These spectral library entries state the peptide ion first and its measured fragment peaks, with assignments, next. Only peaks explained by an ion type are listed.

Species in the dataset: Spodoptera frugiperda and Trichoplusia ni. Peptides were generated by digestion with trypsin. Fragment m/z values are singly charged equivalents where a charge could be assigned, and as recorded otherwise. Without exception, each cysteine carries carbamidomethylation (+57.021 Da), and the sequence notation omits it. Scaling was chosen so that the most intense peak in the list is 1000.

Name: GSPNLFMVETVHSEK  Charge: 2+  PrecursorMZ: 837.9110
m/z 120.080 (53) <imm F>
m/z 130.086 (51) <y1-NH3>
m/z 212.103 (549) <internal PN>
m/z 325.188 (325) <internal PNL>
m/z 363.190 (80) <y3>
m/z 469.241 (123) <b5>
m/z 500.249 (357) <y4>
m/z 599.315 (133) <y5>
m/z 700.366 (104) <y6>
m/z 829.400 (231) <y7>
m/z 928.472 (434) <y8>
m/z 1041.506 (113) <y9-H2O>
m/z 1059.519 (986) <y9>
m/z 1206.586 (1000) <y10>
m/z 1319.665 (122) <y11>
Match confidence: 0.99

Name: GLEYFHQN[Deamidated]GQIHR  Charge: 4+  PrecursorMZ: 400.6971
m/z 120.081 (191) <imm F>
m/z 136.076 (254) <imm Y>
m/z 143.118 (1000) <a2>
m/z 156.593 (81) <y2 2+>
m/z 171.113 (147) <b2>
m/z 175.119 (335) <y1>
m/z 257.139 (105) <internal FH-CO>
m/z 285.135 (281) <internal FH>
m/z 294.168 (53) <y2-H2O>
m/z 295.152 (50) <y2-NH3>
m/z 297.161 (39) <y5-NH3 2+>
m/z 301.113 (50) <internal QN[Deamidated]G>
m/z 312.178 (526) <y2>
m/z 354.679 (29) <y6-NH3 2+>
m/z 363.190 (30) <y6 2+>
m/z 379.858 (41) <y9 3+>
m/z 381.153 (38) <internal HQN[Deamidated]>
m/z 408.239 (32) <y3-NH3>
m/z 413.195 (47) <internal FHQ>
m/z 425.262 (414) <y3>
m/z 448.200 (37) <internal YFH>
m/z 536.295 (157) <y4-NH3>
m/z 553.325 (68) <y4>
m/z 576.255 (59) <internal YFHQ>
m/z 593.316 (140) <y5-NH3>
m/z 610.342 (363) <y5>
m/z 708.342 (78) <y6-NH3>
m/z 725.370 (295) <y6>
m/z 836.407 (258) <y7-NH3>
m/z 853.428 (317) <y7>
m/z 973.467 (63) <y8-NH3>
m/z 990.485 (319) <y8>
m/z 1137.559 (101) <y9>
m/z 1300.620 (29) <y10>
Match confidence: 0.99